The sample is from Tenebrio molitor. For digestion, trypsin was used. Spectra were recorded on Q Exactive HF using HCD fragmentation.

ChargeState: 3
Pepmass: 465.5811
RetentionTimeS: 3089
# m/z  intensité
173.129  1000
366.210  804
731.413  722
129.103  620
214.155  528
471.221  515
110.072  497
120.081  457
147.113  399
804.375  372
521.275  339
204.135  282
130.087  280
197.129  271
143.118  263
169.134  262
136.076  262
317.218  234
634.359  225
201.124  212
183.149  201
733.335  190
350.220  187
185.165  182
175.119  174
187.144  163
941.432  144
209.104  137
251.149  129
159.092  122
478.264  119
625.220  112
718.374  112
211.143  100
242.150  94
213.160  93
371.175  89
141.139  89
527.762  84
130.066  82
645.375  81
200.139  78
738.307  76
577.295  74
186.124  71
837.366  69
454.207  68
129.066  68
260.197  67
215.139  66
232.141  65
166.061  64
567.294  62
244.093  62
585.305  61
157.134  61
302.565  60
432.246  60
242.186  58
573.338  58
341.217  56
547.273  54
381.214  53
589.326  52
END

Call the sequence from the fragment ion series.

Precursor neutral mass is 1393.721 Da (m/z 465.5811, charge state 3+).

y series from the C-terminal end, starting value H2O + H+ (19.018):
y1 147.113: +128.095 = K
y2 204.135: +57.022 = G
y3 317.218: +113.083 = L/I
y4 432.246: +115.028 = D
y5 547.273: +115.027 = D
y? 733.335: +186.062 = tentatively W, or A + D, or E + G, order unknown
y? 804.375: +71.040 = A
y? 941.432: +137.057 = H
Difference between MH+ and the last y ion: 453.30 = an unread stretch

b ions: N-terminus first, starting mass one proton (1.007):
b1 129.066: +128.059 = A with the terminal +57.02
b2 242.150: +113.084 = L/I
b3 341.217: +99.067 = V

Between the cleavages of b 341.217 and y 941.432, by the precursor mass: 113.09 = L/I

From these steps alone: [Carbamidomethyl]-ALVLHA[gap 186.062]DDLGK. Mass does not tell L from I, so L stands for either.

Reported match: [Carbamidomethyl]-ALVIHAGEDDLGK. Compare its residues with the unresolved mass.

Gap 186.062 -> GE (186.064)
Calculated mass 1393.720 Da; observed 1393.721 Da.

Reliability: 85%
Fragment ions:
- 147.11: y1
- 204.14: y2
- 317.22: y3
- 432.25: y4
- 547.27: y5
- 733.34: y7
- 804.38: y8
- 941.43: y9
- 471.22: y9^2
- 527.76: y10^2
- 577.30: y11^2
- 129.07: b1
- 242.15: b2
- 341.22: b3
- 129.10: y1-H2O
- 130.09: y1-NH3
- 186.12: y2-H2O
- 214.16: a2
- 350.22: VIH internal
- 110.07: immonium H